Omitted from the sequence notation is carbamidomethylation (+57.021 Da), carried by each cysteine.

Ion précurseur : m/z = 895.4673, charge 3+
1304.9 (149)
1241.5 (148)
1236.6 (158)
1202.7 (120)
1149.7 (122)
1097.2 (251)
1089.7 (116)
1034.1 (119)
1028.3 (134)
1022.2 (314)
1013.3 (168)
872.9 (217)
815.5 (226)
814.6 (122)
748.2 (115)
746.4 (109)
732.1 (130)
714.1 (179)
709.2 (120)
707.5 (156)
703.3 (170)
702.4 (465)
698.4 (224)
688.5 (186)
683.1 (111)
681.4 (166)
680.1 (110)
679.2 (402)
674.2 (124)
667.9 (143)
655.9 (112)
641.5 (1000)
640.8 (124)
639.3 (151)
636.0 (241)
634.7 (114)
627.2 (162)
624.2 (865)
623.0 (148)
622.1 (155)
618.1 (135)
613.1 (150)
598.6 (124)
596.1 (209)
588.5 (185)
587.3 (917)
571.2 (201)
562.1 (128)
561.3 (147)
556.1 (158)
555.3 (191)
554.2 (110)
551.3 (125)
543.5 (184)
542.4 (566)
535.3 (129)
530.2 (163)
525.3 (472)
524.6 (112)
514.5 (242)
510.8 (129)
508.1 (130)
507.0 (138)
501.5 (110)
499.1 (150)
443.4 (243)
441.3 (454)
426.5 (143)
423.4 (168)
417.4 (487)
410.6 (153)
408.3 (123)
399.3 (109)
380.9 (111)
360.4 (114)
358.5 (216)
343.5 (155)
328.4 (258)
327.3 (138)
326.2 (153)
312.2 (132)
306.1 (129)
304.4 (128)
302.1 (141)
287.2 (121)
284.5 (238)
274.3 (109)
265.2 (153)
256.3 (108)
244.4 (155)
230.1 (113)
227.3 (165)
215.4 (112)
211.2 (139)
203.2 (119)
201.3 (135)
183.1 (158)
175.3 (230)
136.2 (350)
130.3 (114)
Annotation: b6 641.5 | y5 587.3 | b5 542.4 | y3 417.4 | b5-NH3 525.3 | y6 702.4 | b4 443.4 | y1 175.3 | y7 815.5 | b5 M+1 543.5 | y6 M+1 703.3 | b13²⁺ 627.2 | b8²⁺ or b4-NH3 426.5 | y2 304.4 | b12²⁺ 598.6 | y11 1202.7 | b2 215.4
Rank 1: VDK[+43.0058]GVVPLAGTDGETTTQGLDGLLER
Confidence in the match: strong, 90%
PTMs: carbamylation on K3
Formula: C113H190N32O43
Share of listed intensity explained: 29%
From protein: Fructose-bisphosphate aldolase C (Aldoc, P05063)
Protein positions: 109-134
Species: Mus musculus
Stretches of unproven order: V1-D2, K3-G4, P7-D12, E14-T15, T16-G19, G22-L23

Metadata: In terms of species, the sample is from Mus musculus. Recorded for this sample: material: retina; genotype: RhoP23H/WT heterozygous; health: retinitis pigmentosa model (autosomal dominant). Protein cleavage by trypsin. The instrument in this experiment was Orbitrap Fusion Lumos; ions were fragmented by HCD. Low-resolution MS/MS; allow 0.5 m/z on fragment masses.